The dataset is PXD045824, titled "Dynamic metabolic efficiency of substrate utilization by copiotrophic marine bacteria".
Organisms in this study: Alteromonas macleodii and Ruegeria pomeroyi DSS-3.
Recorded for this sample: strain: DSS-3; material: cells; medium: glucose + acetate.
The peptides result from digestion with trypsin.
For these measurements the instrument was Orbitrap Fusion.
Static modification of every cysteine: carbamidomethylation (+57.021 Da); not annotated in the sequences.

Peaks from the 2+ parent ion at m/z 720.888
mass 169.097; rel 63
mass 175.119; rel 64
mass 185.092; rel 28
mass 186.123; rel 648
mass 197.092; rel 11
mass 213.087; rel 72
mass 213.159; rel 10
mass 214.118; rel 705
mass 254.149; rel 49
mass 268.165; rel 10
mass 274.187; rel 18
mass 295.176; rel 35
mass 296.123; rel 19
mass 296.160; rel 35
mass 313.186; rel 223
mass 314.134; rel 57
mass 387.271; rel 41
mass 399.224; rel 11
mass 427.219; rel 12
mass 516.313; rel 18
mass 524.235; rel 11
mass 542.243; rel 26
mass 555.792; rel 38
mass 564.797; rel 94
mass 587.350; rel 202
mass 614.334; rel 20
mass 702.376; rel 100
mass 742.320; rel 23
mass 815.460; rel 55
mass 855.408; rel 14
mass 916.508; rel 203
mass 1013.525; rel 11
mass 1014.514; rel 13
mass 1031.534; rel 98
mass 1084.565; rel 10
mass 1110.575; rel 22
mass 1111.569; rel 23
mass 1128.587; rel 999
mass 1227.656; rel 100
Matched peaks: y1 +R (175.119); y2 +V (274.187); y3 +I (387.271); y4 +E (516.313); y5 +A (587.350); y6 +D (702.376); y7 +L (815.460); y8 +T (916.508); y9 +D (1031.534); y10 +P (1128.587); y10 2+ (564.797); y11 +V (1227.656); y11 2+ (614.334); b2 +NV (214.118); b3 +V (313.186); y9-H2O (1013.525); y9-NH3 (1014.514); y10-H2O (1110.575); y10-NH3 (1111.569); y10-H2O 2+ (555.792); b2-NH3 (197.092); b3-H2O (295.176); b3-NH3 (296.160); a2 (186.123); int PD-CO (185.092); int PD (213.087); int IV (213.159); int PDT-H2O (296.123); int PDT (314.134); int PDTL (427.219); int PDTLD (542.243)
Proposed sequence: NVVPDTLDAEIVR [0.99]
Theoretical neutral mass: 1439.7620 Da
Share of listed intensity explained: 95%
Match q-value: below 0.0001
From protein: Glutamate synthase [NADPH] large chain (gltB, Q5LLZ6)
Location: 1234-1246
Taxon: Ruegeria pomeroyi
Observed mass: 1439.761 Da
Stretches of unproven order: N1-V2